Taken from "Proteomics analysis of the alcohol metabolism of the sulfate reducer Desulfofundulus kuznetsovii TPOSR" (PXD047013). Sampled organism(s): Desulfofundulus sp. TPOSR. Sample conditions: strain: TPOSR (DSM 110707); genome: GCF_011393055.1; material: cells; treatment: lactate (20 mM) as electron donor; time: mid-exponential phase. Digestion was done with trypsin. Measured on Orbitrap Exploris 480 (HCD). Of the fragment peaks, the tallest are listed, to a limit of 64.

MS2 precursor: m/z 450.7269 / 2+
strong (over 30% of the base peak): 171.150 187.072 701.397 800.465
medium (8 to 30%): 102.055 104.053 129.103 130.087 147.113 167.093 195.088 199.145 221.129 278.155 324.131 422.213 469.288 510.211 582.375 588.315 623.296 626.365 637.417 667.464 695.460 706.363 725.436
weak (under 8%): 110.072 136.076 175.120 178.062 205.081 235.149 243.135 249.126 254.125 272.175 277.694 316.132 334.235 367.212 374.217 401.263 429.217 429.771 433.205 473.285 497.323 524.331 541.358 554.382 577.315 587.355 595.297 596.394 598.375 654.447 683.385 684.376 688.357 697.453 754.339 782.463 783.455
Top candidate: GHEWLMK
ID confidence: 99%
Modifications: none; Formula: C41H61N11O10S; Monoisotopic mass: 899.4324 Da; Intensity explained: 25%; Bonds covered: 6 of 6; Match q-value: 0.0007; Neutral mass: 899.439 Da; Specificity: one end was not made by the enzyme; Residues whose order the peaks leave open: none
Explained peaks:
mz,ion
102.06,imm. E
104.05,imm. M
110.07,imm. H
129.10,y1-H2O
130.09,y1-NH3
147.11,y1
167.09,a2
195.09,b2
278.16,y2
324.13,b3
422.21,y6 2+
429.22,int. EWL
510.21,b4
577.32,y4
595.30,a5
623.30,b5
688.36,y5-H2O
706.36,y5
754.34,b6